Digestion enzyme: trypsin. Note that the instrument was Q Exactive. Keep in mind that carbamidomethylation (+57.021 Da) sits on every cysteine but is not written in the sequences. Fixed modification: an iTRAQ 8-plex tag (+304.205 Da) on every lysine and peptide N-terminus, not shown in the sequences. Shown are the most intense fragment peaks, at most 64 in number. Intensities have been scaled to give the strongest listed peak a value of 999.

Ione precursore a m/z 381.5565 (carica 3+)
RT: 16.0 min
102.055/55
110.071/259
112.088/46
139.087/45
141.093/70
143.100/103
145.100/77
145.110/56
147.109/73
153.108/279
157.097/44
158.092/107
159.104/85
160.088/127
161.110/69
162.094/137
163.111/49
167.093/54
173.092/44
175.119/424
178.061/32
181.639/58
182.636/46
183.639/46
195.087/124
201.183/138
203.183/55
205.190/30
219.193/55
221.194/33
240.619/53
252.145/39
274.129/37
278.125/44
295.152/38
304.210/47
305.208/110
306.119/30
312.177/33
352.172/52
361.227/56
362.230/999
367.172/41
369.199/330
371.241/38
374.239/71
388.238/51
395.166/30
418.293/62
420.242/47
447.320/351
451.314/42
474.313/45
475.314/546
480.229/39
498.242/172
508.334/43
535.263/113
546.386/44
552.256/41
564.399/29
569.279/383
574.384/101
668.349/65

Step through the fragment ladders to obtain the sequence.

The precursor at m/z 381.5565, charge 3+, has a neutral mass of 1141.648 Da.

y series, reading in from the C-terminus, initial value water plus a proton (19.018):
y1 175.119: +156.101 = R
y2 312.177: +137.058 = H
y3 369.199: +57.022 = G
y4 498.242: +129.043 = E
y5 569.279: +71.037 = A
y6 668.349: +99.070 = V
From the final y ion to the full peptide (MH+): 474.31 = maybe A + V, or G + L/I, after taking off the terminal +304.21; order not shown

With a proton (1.007) as the starting point, the b ladder from the N-terminus reads:
b1 362.230: +361.223 = G with the terminal +304.21
b2 475.314: +113.084 = L/I
b3 574.384: +99.070 = V

GLVAEGHR is the matched peptide, and its calculated mass is 1141.651 Da. Telling L from I takes more than these masses.

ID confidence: 99%
Peaks accounted for:
362.230,b1
475.314,b2
175.119,y1
569.279,y5
447.320,a2
369.199,y3
110.071,immonium H
498.242,y4
195.087,int(GH)
158.092,y1-NH3
574.384,b3
668.349,y6
102.055,immonium E
167.093,int(GH-CO)
240.619,y4-H2O(2+)
352.172,y3-NH3
112.088,immonium R-NH3
546.386,a3
552.256,y5-NH3
480.229,y4-H2O
295.152,y2-NH3
312.177,y2
395.166,int(AEGH)